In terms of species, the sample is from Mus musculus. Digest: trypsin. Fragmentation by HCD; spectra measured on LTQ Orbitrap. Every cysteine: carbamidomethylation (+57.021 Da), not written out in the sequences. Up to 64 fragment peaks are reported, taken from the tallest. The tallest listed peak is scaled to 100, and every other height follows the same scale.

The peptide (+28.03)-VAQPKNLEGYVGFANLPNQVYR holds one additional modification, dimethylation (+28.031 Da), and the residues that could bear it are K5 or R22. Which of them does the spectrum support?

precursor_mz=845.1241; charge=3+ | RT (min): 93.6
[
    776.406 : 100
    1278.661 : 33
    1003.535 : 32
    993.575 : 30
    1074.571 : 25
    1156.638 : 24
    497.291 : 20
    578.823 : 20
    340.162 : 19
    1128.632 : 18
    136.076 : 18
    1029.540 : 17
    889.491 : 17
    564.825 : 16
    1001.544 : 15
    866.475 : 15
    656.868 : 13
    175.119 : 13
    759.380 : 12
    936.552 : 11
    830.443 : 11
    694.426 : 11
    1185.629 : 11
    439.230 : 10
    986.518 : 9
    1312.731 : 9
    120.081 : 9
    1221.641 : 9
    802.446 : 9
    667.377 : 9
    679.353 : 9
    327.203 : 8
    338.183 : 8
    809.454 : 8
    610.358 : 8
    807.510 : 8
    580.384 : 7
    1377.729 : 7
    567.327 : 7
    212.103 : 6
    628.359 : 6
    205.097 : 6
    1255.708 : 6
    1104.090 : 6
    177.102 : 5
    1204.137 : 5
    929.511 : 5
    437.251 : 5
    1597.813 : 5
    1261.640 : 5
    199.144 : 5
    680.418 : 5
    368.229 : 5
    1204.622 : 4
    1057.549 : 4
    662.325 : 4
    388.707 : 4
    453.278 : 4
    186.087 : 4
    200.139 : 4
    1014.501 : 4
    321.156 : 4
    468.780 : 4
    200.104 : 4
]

Site = K5; peptide = (+28.03)-VAQPK(+28.03)NLEGYVGFANLPNQVYR. Agreement with b9 at 993.575, y8 at 1003.535 and y11 at 1278.661 is found for K5 but not for R22.

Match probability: 0.90
Fragment assignments: 776.406: y6 | 1278.661: y11 | 1003.535: y8 | 993.575: b9 | 1074.571: y9 | 1156.638: b10 | 497.291: b9++ | 578.823: b10++ | 340.162: int(PNQ) | 136.076: Y immonium | 889.491: y7 | 656.868: b12++ | 175.119: y1 | 759.380: y6-NH3 | 936.552: b8 | 694.426: b6 | 439.230: int(NLPN) | 1312.731: b12 | 120.081: F immonium | 1221.641: y10 | 667.377: int(PK(+28.03)NLEG) | 679.353: y5 | 327.203: b3 | 338.183: y2 | 610.358: int(PK(+28.03)NLE) | 807.510: b7 | 580.384: b5 | 1377.729: y12 | 212.103: int(PN) | 628.359: b11++ | 205.097: int(GF) | 1255.708: b11 | 1104.090: y19++ | 177.102: int(GF-CO) | 437.251: y3 | 1597.813: y14 | 1261.640: y11-NH3 | 199.144: b2 | 368.229: int(PK(+28.03)N) | 1204.622: y10-NH3 | 1057.549: y9-NH3 | 662.325: y5-NH3 | 388.707: y6++ | 186.087: int(AN) | 321.156: y2-NH3 | 468.780: b8++ | 200.104: int(AQ)